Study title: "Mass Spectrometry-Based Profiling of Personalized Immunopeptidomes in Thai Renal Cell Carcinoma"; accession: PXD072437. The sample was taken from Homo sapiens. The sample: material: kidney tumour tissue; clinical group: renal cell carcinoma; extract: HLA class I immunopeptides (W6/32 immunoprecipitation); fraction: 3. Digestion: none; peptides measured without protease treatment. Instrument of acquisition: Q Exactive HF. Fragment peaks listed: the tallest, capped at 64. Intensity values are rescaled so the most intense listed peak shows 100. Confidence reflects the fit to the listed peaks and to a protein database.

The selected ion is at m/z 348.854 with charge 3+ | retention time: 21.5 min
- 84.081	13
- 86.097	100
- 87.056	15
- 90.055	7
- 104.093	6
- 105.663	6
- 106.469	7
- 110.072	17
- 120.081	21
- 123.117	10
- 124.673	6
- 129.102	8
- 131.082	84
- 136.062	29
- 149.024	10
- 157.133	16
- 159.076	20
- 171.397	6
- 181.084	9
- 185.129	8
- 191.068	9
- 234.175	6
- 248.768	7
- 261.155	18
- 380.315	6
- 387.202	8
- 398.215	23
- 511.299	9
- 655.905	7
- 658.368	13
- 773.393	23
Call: SALDFLHNK
Conf.: secure, 99%
Other candidates: none
Modified residues: none
Formula: C47H73N13O14
Calculated monoisotopic mass: 1043.5400 Da
Bond coverage: 6 of 8
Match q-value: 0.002
Source protein: MAP kinase-interacting serine/threonine-protein kinase 2 (MKNK2, Q9HBH9)
Taxon: Homo sapiens
Neutral mass: 1043.540 Da
Order not fixed by the main ion series: S1-A2, N8-K9
Marked peaks: 86.097 imm L/I; 131.082 y2++; 398.215 y3; 773.393 y6; 120.081 imm F; 159.076 b2; 261.155 y2; 110.072 imm H; 157.133 int. AL-CO; 87.056 imm N; 84.081 imm K-NH3; 658.368 y5; 511.299 y4; 387.202 y6++; 129.102 y1-H2O; 185.129 int. AL